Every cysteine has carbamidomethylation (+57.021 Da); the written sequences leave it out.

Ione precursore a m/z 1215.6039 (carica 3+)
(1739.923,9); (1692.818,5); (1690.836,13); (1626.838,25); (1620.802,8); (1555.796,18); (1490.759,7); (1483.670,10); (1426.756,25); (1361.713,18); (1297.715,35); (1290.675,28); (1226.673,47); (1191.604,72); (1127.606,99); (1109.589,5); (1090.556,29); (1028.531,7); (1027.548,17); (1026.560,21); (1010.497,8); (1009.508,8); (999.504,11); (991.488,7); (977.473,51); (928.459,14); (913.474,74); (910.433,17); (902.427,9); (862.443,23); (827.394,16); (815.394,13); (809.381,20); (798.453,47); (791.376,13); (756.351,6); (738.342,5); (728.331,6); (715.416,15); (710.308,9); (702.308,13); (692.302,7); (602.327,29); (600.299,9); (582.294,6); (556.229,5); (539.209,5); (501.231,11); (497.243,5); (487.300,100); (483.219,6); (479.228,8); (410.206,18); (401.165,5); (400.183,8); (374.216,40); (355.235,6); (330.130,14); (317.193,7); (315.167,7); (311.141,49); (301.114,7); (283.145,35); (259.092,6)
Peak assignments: 259.092 is internal EE, 283.145 is a2, 301.114 is internal NAD, 311.141 is b2, 315.167 is internal TVN, 317.193 is y3, 330.130 is internal AEE, 355.235 is internal QLL, 374.216 is y4, 400.183 is internal VNAD, 401.165 is internal AEEA, 410.206 is b3, 479.228 is b4-18, 487.300 is y5, 497.243 is b4, 602.327 is y6, 710.308 is b7-18, 715.416 is y7, 728.331 is b7, 798.453 is y8-64, 809.381 is b8-18, 827.394 is b8, 862.443 is y8, 910.433 is b9-18, 913.474 is y9-64, 977.473 is y9, 1009.508 is b10-18, 1026.560 is y10-64, 1090.556 is y10, 1127.606 is y11-64, 1191.604 is y11, 1226.673 is y12-64, 1290.675 is y12, 1297.715 is y13-64, 1361.713 is y13, 1426.756 is y14-64, 1483.670 is b15-18, 1490.759 is y14, 1555.796 is y15-64, 1626.838 is y16-64, 1690.836 is y16, 1739.923 is y17-64
Top hit: YFVSSGSVTVNADSSVQLLAEEAVTLDM[Oxidation]LDLGAAR
Estimated probability: 0.99
Other possibilities: none close
Error: -0.8 ppm
Bond coverage: 18 of 34
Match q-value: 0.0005
Source protein: ATP synthase F(1) complex subunit delta, mitochondrial (Atp5f1d, Q9D3D9)

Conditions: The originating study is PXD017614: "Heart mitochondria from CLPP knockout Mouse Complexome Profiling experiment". The sample under study is from Mus musculus. The sample: material: heart mitochondria; extract: digitonin, BN-PAGE gel slices. Proteins were digested with trypsin. The instrument was Q Exactive. Fragment m/z values are singly charged equivalents where a charge could be assigned, and as recorded otherwise.